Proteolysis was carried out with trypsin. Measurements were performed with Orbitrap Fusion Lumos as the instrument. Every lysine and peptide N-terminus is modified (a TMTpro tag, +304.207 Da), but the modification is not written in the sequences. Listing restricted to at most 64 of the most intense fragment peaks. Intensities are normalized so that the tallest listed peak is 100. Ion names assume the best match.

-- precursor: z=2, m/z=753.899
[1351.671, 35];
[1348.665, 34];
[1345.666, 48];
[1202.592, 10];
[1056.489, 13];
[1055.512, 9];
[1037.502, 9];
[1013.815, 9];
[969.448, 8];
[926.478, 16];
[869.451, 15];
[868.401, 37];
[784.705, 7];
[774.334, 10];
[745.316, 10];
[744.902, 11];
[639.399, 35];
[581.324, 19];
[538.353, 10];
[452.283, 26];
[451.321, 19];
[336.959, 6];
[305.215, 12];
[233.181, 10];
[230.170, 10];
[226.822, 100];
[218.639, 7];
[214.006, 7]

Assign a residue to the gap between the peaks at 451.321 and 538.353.
The observed gap, 87.032, agrees with the residue mass of serine (S), 87.032.

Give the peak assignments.
451.321 -> y1, 538.353 -> y2, 639.399 -> y3, 869.451 -> y5, 926.478 -> y6, 1055.512 -> y7, 452.283 -> b1, 581.324 -> b2, 868.401 -> b5, 969.448 -> b6, 1056.489 -> b7, 1037.502 -> y7-H2O, 744.902 -> precursor-H2O(2+), 305.215 -> tag ion

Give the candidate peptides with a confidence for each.
FEGN[Deamidated]DTSK
Match confidence: fairly high, 90%

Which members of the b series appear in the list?
b1, b2, b5, b6 and b7.